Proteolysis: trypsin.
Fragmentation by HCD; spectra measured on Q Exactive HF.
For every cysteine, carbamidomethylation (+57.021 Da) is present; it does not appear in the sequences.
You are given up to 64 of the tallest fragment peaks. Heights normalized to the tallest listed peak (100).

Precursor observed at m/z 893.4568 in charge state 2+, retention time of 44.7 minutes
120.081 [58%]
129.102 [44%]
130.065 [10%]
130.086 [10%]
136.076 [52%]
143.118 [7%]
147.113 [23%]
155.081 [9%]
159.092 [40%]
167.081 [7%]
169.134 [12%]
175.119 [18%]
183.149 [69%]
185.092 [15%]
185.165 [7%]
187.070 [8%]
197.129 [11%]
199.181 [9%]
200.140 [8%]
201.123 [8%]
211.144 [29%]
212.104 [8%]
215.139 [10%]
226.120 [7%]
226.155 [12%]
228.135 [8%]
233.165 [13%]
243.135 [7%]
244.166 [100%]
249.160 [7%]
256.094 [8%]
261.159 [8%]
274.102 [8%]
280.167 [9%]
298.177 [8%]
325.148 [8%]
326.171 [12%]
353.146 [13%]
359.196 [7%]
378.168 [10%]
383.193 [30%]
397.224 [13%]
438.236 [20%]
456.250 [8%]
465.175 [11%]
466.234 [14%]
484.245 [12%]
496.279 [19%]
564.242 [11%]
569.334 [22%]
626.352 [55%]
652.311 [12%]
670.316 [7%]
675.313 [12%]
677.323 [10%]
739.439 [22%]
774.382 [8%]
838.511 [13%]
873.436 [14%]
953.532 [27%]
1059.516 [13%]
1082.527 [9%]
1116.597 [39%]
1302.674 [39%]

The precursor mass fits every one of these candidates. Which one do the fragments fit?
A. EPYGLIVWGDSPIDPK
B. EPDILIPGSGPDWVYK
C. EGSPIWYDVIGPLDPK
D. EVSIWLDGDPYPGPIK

C
Matched b and y ions per candidate: 4 for A, 1 for B, 14 for C and 1 for D.

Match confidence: 0.99
Ion assignments: 244.166 -> y2, 183.149 -> internal PI-CO, 626.352 -> y6, 136.076 -> immonium Y, 129.102 -> y1-H2O, 159.092 -> immonium W, 1302.674 -> y11, 1116.597 -> y10, 383.193 -> internal GPLD, 211.144 -> internal PI, 953.532 -> y9, 147.113 -> y1, 569.334 -> y5, 739.439 -> y7, 185.092 -> internal SP, 466.234 -> b5-H2O, 397.224 -> internal PIW, 353.146 -> b4-H2O, 838.511 -> y8, 652.311 -> b6-H2O, 326.171 -> internal PLD, 675.313 -> internal PIWYD, 226.155 -> y2-H2O, 484.245 -> b5, 564.242 -> internal WYDV, 465.175 -> internal WYD, 378.168 -> internal YDV, 130.086 -> y1-NH3, 155.081 -> internal GP, 280.167 -> internal SPI-H2O, 256.094 -> b3-H2O, 774.382 -> internal PIWYDV, 187.070 -> b2, 274.102 -> b3, 298.177 -> internal SPI, 359.196 -> y3, 167.081 -> internal SP-H2O, 670.316 -> b6